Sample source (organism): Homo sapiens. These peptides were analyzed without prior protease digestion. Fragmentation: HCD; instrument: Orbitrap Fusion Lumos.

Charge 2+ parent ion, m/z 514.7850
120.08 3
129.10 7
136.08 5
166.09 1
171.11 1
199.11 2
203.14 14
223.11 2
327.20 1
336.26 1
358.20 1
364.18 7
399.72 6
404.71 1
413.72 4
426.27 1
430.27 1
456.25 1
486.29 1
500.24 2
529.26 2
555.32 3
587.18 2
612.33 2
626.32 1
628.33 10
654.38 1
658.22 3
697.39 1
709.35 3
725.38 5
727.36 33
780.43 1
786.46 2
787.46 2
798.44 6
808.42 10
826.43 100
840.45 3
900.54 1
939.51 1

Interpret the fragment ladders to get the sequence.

The precursor is at m/z 514.7850, its charge is 2+, and its neutral mass is 1027.555 Da.

b ladder, read from the N-terminal end, beginning with a proton (1.007):
b2 199.11: +198.10 = a gap that fits P + T (order open)
b3 327.20: +128.09 = K
b4 456.25: +129.05 = E
b5 555.32: +99.07 = V
b6 612.33: +57.01 = G
b7 727.36: +115.03 = D
b8 826.43: +99.07 = V
b9 939.51: +113.08 = L/I
From the last b ion up to MH+ less water: 71.04 = A

Result: [gap 198.10]KEVGDVLA, incomplete where a mass is shown. Read L as L or I.

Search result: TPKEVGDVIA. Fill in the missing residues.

198.10 = TP (calculated 198.100)
Its calculated mass is 1027.555 Da, and the precursor gives 1027.555.

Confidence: very high, 99%
Peak labels: 826.43 -> b8, 727.36 -> b7, 203.14 -> y2, 808.42 -> b8-18, 364.18 -> b7^2+, 798.44 -> a8, 413.72 -> b8^2+, 555.32 -> b5, 709.35 -> b7-18, 612.33 -> b6, 199.11 -> b2, 939.51 -> b9, 456.25 -> b4, 626.32 -> internal PKEVGD, 171.11 -> a2, 327.20 -> b3, 404.71 -> b8-18^2+